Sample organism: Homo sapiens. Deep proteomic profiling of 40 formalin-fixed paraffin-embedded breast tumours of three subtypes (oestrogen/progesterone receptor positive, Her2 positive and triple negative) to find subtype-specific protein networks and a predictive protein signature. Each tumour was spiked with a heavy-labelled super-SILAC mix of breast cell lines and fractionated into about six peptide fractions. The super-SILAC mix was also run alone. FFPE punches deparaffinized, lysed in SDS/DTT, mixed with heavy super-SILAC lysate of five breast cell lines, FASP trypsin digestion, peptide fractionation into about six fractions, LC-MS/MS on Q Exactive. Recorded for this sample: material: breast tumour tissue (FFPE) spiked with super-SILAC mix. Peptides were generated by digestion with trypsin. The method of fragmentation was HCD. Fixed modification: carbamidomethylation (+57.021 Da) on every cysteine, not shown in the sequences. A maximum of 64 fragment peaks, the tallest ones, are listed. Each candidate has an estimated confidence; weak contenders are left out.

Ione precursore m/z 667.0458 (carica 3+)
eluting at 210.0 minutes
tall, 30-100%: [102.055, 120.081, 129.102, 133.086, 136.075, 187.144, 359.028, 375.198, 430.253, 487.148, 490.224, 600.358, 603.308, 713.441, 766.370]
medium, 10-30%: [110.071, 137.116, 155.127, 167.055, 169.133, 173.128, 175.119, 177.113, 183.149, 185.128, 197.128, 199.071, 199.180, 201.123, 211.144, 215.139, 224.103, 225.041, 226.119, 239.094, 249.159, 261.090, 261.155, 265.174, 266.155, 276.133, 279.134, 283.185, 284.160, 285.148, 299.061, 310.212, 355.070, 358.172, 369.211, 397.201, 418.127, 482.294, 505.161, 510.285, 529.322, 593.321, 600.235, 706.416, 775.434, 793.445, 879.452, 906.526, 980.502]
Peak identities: y2 261.155 | y3 375.198 | y4 490.224 | y5 603.308 | y6 766.370 | y7 879.452 | y8 980.502 | b5 510.285 | b7 706.416 | b8 793.445 | b9 906.526 | y1-H2O 129.102 | y3-NH3 358.172 | b8-H2O 775.434 | a5 482.294 | int(PVS) 284.160 | int(LPV) 310.212 | imm Y 136.075
Hits:
1. [Acetyl]-LPSGLPVSLLTLYLDNNK, probability 0.99
Elemental formula: C92H151N21O28; Calculated monoisotopic mass: 1998.1037 Da; Protein: Lumican (LUM, P51884); Species: Homo sapiens